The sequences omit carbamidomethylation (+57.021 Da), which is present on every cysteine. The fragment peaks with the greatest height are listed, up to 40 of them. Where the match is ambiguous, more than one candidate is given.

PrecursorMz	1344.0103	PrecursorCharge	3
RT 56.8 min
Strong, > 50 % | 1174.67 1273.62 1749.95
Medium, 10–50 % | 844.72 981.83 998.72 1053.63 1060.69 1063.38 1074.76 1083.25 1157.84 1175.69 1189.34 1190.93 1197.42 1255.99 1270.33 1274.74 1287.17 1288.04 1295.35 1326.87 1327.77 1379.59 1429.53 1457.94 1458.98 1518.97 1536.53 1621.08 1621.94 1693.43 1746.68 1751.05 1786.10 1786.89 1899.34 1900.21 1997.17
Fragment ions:
y8 844.72
y10 +TD 1060.69
y11 +N 1174.67
y14 +IAV 1457.94
y15 +Y 1621.08
y16 +E 1749.95
b20 1997.17
b21++ +Q 1063.38
b25++ 1287.17
b27++ +IA 1379.59
b30++ +VNT 1536.53
b33++ +DAQ 1693.43
b37++ 1899.34
y13-H2O 1326.87
y12 or y37+++ 1273.62
y11 13C 1175.69
y13-H2O 13C 1327.77
y14 13C 1458.98
y15 13C 1621.94
y16 13C 1751.05
Peptide matches:
- VIGVGGGGNNAVNRM(ox)IENEVQGVEYIAVNTDAQALNLSK - 0.90
PTMs: oxidation on M15
Formula: C170H281N51O60S
Mass error: -3.3 ppm
Bonds covered: 12 of 38
From protein: Cell division protein FtsZ (ftsZ, P17865)
Observed mass: 4029.009 Da

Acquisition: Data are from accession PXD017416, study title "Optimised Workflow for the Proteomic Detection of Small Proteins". The analysed material came from Bacillus subtilis subsp. subtilis str. 168. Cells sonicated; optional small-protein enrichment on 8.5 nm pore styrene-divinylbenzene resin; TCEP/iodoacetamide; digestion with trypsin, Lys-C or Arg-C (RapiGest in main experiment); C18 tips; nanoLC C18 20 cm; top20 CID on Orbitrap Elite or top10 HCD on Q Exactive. Conditions of this sample: strain: 168 trp+; material: cells (intracellular proteins); extract: Lys-C digest; method: LTQ Orbitrap Elite, CID. Digestion: trypsin. Note that fragmentation was by CID. MS2 resolution: low (0.5 m/z tolerance).